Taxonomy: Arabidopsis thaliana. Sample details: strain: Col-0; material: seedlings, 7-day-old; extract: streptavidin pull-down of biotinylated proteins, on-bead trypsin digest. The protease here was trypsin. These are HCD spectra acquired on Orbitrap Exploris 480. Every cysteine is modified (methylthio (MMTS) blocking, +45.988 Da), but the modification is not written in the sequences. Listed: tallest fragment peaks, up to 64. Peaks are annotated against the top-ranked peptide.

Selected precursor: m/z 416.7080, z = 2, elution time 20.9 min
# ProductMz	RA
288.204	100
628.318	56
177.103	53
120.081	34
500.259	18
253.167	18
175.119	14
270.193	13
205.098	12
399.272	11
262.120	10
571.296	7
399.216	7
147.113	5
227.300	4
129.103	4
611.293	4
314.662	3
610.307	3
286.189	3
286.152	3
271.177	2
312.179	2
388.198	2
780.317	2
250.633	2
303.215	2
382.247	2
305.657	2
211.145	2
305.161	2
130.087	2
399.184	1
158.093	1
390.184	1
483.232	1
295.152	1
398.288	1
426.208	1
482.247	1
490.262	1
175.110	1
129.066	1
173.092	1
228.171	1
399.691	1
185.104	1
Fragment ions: immonium F 120.081 | GA internal 129.066 | y1-NH3+ 158.093 | AT internal 173.092 | y1+ 175.119 | a2+ 177.103 | b2+ 205.098 | y4++ 250.633 | b3+ 262.120 | y5++ 286.152 | y2-NH3+ 295.152 | y6-H2O++ 305.657 | y2+ 312.179 | y6++ 314.662 | y7++ 388.198 | y3+ 399.216 | y4-H2O+ 482.247 | y4-NH3+ 483.232 | y4+ 500.259 | y5+ 571.296 | y6-H2O+ 610.307 | y6-NH3+ 611.293 | y6+ 628.318
Putative peptide: GFGATSHR
Match confidence: almost certain
Chemical formula: C35H53N13O11; Calculated monoisotopic mass: 831.3987 Da; Error: +3.2 ppm; Matched intensity: 57%; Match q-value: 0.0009; Cleavage: one end was not made by the enzyme; Stretches of unproven order: none